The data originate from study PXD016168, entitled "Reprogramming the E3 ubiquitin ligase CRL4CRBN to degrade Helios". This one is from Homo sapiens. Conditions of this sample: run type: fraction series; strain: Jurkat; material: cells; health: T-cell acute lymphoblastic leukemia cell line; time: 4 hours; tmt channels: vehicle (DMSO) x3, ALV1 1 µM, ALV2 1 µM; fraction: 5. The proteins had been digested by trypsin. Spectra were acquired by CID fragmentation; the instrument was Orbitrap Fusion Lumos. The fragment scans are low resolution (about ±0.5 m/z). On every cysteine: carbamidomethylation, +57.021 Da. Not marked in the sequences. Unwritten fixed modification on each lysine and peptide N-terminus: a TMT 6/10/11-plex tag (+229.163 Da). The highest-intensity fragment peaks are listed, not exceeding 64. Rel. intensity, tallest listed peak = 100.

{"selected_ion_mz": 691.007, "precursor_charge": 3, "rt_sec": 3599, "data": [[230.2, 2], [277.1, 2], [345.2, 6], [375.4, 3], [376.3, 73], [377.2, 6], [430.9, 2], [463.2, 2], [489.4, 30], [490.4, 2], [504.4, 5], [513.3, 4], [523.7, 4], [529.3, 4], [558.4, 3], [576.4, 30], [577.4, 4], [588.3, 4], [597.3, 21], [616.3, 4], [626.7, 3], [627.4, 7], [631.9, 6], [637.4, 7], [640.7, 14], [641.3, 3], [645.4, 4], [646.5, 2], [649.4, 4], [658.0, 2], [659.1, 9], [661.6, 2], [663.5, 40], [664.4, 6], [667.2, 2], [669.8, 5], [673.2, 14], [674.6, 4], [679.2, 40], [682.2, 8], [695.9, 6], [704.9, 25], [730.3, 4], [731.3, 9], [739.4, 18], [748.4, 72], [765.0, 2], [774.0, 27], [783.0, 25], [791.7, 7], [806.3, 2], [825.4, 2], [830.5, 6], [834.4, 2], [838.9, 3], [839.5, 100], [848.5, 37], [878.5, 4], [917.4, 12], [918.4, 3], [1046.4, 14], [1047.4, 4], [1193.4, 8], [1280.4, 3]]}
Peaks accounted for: 839.5: b(13)-H2O++; 376.3: y(1); 748.4: b(11)++; 663.5: y(4); 848.5: b(13)++; 576.4: y(3); 489.4: y(2); 704.9: b(10)++; 783.0: b(12)-H2O++; 597.3: b(8)++; 739.4: b(11)-H2O++; 640.7: b(9)++; 1046.4: b(7); 917.4: b(6); 731.3: b(5); 1193.4: b(8); 631.9: b(9)-H2O++; 377.2: y(1) M+1; 345.2: b(1); 695.9: b(10)-H2O++; 664.4: y(4) M+1; 645.4: y(4)-H2O; 577.4: y(3) M+1; 878.5: y(6); 1047.4: b(7) M+1; 529.3: b(3); 616.3: b(4); 513.3: y(7)++; 523.7: b(7)++; 1280.4: b(9); 918.4: b(6) M+1; 558.4: y(3)-H2O; 490.4: y(2) M+1; 646.5: y(4)-H2O M+1
ID: DPSSDWEM(ox)SQSSIK
Estimated probability: 0.99
Matched intensity: 76%
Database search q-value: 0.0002
Protein: Cell division cycle protein 16 homolog (CDC16, Q13042)
Location: 116-129
Residues the ladder does not order: P2-S3